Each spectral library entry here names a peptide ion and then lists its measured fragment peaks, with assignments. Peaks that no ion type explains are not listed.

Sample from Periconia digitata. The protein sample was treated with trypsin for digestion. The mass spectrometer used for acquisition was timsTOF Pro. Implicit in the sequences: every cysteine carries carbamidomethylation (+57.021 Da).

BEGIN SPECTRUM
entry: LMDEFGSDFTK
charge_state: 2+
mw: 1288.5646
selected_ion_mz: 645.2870
m/e | int | annotation
217.132 | 4 | a2
360.154 | 6 | b3
376.114 | 4 | int MDE
392.139 | 2 | int DEF
395.224 | 4 | y3
407.150 | 2 | int FGSD
461.202 | 4 | a4
489.196 | 8 | b4
510.250 | 4 | y4
597.283 | 7 | y5
637.271 | 4 | y6-17
654.304 | 43 | y6
783.367 | 1 | y7-18
801.371 | 47 | y7
895.354 | 1 | b8
912.400 | 5 | y8-18
930.415 | 23 | y8
1027.429 | 7 | y9-18
1045.442 | 100 | y9
1158.476 | 2 | y10-18
1176.482 | 29 | y10
1289.557 | 24 | precursor
END SPECTRUM
Match probability: 99%

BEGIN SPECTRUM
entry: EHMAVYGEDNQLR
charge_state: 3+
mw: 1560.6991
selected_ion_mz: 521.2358
m/e | int | annotation
249.093 | 3 | b2-18
267.104 | 8 | b2
340.139 | 3 | int HMA
380.131 | 5 | b3-18
398.146 | 20 | b3
399.231 | 4 | y3-17
407.193 | 4 | y7-18^2
416.258 | 11 | y3
439.209 | 5 | int HMAV
441.190 | 3 | a4
451.172 | 13 | b4-18
465.160 | 5 | int YGED
469.182 | 47 | b4
513.274 | 6 | y4-17
530.300 | 38 | y4
540.259 | 17 | a5
550.238 | 8 | b5-18
568.251 | 94 | b5
628.303 | 12 | y5-17
645.326 | 95 | y5
703.316 | 6 | a6
713.303 | 3 | b6-18
731.314 | 30 | b6
756.361 | 7 | y6-18
757.348 | 12 | y6-17
760.342 | 3 | a7
770.327 | 4 | b7-18
774.370 | 40 | y6
788.337 | 33 | b7
813.380 | 37 | y7-18
814.367 | 16 | y7-17
831.391 | 100 | y7
917.377 | 12 | b8
977.434 | 6 | y8-17
994.452 | 24 | y8
1014.400 | 2 | b9-18
1032.400 | 6 | b9
END SPECTRUM
Match probability: 99%

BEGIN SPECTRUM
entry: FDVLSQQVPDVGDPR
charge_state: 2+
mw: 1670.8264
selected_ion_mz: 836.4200
m/e | int | annotation
272.168 | 12 | y2
362.167 | 7 | b3
443.220 | 2 | int SQQV
444.216 | 7 | y4
447.259 | 2 | a4
457.234 | 2 | b4-18
475.246 | 9 | b4
543.285 | 3 | y5
562.279 | 5 | b5
590.298 | 1 | y11-18^2
658.301 | 4 | y6
672.335 | 6 | b6-18
690.342 | 9 | b6
737.366 | 1 | y7-18
755.364 | 94 | y7
800.379 | 3 | b7-18
818.399 | 10 | b7
827.903 | 4 | precursor-17^2
854.438 | 22 | y8
899.455 | 7 | b8-18
917.468 | 37 | b8
964.481 | 1 | y9-18
965.469 | 1 | y9-17
982.493 | 15 | y9
1093.525 | 3 | y10-17
1110.545 | 11 | y10
1180.570 | 2 | y11-17
1197.583 | 22 | y11
1228.618 | 8 | b11
1310.646 | 12 | y12
1392.699 | 1 | y13-17
1400.657 | 5 | b13
1409.719 | 8 | y13
1671.825 | 100 | precursor
END SPECTRUM
Match probability: 99%